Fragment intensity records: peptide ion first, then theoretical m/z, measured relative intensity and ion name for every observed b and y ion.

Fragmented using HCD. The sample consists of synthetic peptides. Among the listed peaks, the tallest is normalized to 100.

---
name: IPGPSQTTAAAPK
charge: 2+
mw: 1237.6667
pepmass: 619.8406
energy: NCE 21
mass_to_charge: [563.2986,244.1656,514.7722,995.5156,1028.5371,211.1441,315.2027,486.2614,971.5156,659.3723,924.4785,268.1656,558.3246,787.4308,874.4629,386.2398,147.1128]
RelativeIntensity: [100,23,18,16,11,7,3,2,2,2,2,2,2,1,1,1,1]
label: ["y12(2+)","y2","y11(2+)","b11","y11","b2","y3","y10(2+)","y10","y7","b10","b3","y6","y8","y9","y4","y1"]

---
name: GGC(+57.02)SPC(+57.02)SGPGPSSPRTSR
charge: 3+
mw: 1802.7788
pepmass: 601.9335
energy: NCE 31
mass_to_charge: [721.8439,593.3022,549.7861,673.3175,362.1129,521.2755,444.2383,275.0808,472.7491,352.1959,175.1190,459.1656,619.1963,308.6799]
RelativeIntensity: [100,14,11,9,9,7,1,1,1,1,1,1,1,1]
label: ["y14(2+)","y12(2+)","y11(2+)","y13(2+)","b4","y10(2+)","y8(2+)","b3","y9(2+)","y6(2+)","y1","b5","b6","y5(2+)"]

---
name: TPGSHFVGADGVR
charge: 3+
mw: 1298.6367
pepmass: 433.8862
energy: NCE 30
mass_to_charge: [574.2944,331.2088,599.8018,673.3628,551.2755,446.2358,820.4312,175.1190,480.2201,517.2729,479.2487,314.1479,627.2885,199.1077,522.7647,337.1850,240.6137,1101.5436]
RelativeIntensity: [100,37,34,33,27,19,17,15,15,13,12,8,6,6,5,3,3,2]
label: ["y6","y3","y12(2+)","y7","y11(2+)","y4","y8","y1","b5","y5","y9(2+)","b6(2+)","b6","b2","y10(2+)","y7(2+)","b5(2+)","y11"]

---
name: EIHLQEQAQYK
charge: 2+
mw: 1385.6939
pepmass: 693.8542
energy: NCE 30
mass_to_charge: [572.7909,380.1928,894.4316,1007.5156,310.1761,766.3730,147.1128,493.2769,629.3329,1077.5323,509.2718,1144.5746,878.4366,621.3355,637.3304,949.4738,438.2347,750.3781,311.1714,1240.5957]
RelativeIntensity: [100,47,35,33,27,18,17,12,12,11,10,10,9,9,8,8,7,5,3,3]
label: ["y9(2+)","b3","y7","y8","y2","y6","y1","b4","y10(2+)","b9","y4","y9","b7","b5","y5","b8","y3","b6","b5(2+)","b10"]

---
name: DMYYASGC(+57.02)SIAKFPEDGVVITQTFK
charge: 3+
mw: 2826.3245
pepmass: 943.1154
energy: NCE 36
mass_to_charge: [247.0747,410.1380,624.3351,147.1128,836.4876,1333.6998,737.4192,395.2289,294.1812,992.5775,523.2875,1107.6045,1092.5540,573.2014,740.8878,804.9352,1128.0725,1480.7682,667.3535,644.2385,1236.6471]
RelativeIntensity: [100,79,51,42,36,32,30,24,22,17,14,12,11,10,8,8,8,7,7,7,5]
label: ["b2","b3","y5","y1","y7","y12","y6","y3","y2","y9","y4","y10","y20(2+)","b4","y13(2+)","y14(2+)","y21(2+)","y13","y12(2+)","b5","y11"]

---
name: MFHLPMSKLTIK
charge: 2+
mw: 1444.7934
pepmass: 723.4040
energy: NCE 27
mass_to_charge: [917.5488,416.1751,529.2592,584.3495,147.1128,593.8092,1030.6329,650.3513,260.1969,1299.6952,1186.6111,657.8837,1167.6918,361.2445]
RelativeIntensity: [100,69,43,34,26,21,18,18,18,12,11,9,5,3]
label: ["y8","b3","b4","y10(2+)","y1","b10(2+)","y9","b11(2+)","y2","b11","b10","y11(2+)","y10","y3"]